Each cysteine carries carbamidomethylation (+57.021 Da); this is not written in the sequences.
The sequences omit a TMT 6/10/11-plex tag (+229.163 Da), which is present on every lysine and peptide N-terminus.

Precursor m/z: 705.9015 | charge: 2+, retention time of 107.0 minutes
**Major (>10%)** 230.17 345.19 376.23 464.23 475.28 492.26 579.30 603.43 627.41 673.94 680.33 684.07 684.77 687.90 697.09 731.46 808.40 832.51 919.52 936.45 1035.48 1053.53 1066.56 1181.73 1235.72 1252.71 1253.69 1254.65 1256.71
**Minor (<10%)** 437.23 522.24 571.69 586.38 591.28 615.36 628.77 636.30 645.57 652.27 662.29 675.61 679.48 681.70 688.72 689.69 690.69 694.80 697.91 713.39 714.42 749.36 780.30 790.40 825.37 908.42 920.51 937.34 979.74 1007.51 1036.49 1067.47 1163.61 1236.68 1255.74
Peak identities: 345.19: b1; 376.23: y1; 464.23: a2; 475.28: y2; 492.26: b2; 579.30: b3; 586.38: y3-NH3; 603.43: y3; 662.29: b4-H2O; 680.33: b4; 697.09: prec-H2O++; 713.39: y4-H2O; 714.42: y4-NH3; 731.46: y4; 790.40: b5-H2O; 808.40: b5; 832.51: y5; 908.42: a6; 919.52: y6; 920.51: y6 iso1; 936.45: b6; 937.34: b6 iso1; 1007.51: a7; 1035.48: b7; 1036.49: b7 iso1; 1066.56: y7; 1067.47: y7 iso1
Peptide: DFSTQQVK
Assignment confidence: very high
Modified residues: only the fixed ones
Precursor mass error: -2.5 ppm
Explained intensity: 61%
Bond coverage: 7 of 7
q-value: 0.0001
Taxon: Rattus norvegicus
Observed mass: 1409.788 Da

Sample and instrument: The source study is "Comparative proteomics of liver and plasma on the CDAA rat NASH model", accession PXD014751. The biological material was derived from Rattus norvegicus. The sample: strain: Han Wistar (RjHan:WI); time: 12 weeks on diet; diet: CDAA and CSAA animals mixed in one TMT plex. Proteins were proteolysed with trypsin. Tandem mass spectra were obtained on Orbitrap Fusion Lumos by means of CID fragmentation. Fragment tolerance: 0.5 m/z.